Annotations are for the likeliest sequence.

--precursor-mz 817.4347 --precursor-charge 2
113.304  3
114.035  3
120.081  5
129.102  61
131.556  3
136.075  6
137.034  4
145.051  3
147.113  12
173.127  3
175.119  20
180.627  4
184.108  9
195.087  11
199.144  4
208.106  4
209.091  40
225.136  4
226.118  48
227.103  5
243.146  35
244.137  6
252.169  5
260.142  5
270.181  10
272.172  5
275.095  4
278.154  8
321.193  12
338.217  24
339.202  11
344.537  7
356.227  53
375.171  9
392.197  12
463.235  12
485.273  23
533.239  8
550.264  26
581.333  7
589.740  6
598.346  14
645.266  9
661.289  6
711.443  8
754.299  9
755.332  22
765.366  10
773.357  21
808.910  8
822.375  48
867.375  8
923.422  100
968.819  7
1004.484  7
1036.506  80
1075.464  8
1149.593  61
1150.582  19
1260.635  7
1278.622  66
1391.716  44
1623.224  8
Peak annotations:
- 147.113: y1
- 278.154: y2
- 392.197: y3
- 463.235: y4
- 550.264: y5
- 765.366: y7
- 822.375: y8
- 923.422: y9
- 1036.506: y10
- 1149.593: y11
- 1278.622: y12
- 1391.716: y13
- 243.146: b2
- 356.227: b3
- 485.273: b4
- 598.346: b5
- 711.443: b6
- 129.102: y1-H2O
- 260.142: y2-H2O
- 375.171: y3-NH3
- 533.239: y5-NH3
- 661.289: y6-NH3
- 1260.635: y12-H2O
- 225.136: b2-H2O
- 226.118: b2-NH3
- 338.217: b3-H2O
- 339.202: b3-NH3
- 581.333: b5-NH3
- 808.910: precursor-NH3++
ID: NKLELLTGSQSANMK (99%)
PTMs: none | Elemental formula: C68H120N20O24S | Explained intensity: 73% | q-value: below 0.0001 | Protein match: TBCB (MEDL_68727, A0A8S3VQ39) | Residues: 40-54 | Species: Mytilus edulis | Precursor neutral mass: 1632.855 Da

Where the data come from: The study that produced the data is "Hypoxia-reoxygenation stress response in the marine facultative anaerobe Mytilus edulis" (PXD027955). The origin of the sample is Mytilus edulis. Recorded for this sample: material: digestive gland mitochondria; extract: phosphoprotein enrichment; treatment: hypoxia-reoxygenation (10 min anoxia, 15 min reoxygenation). Digestion enzyme: trypsin. For these measurements the instrument was Q Exactive.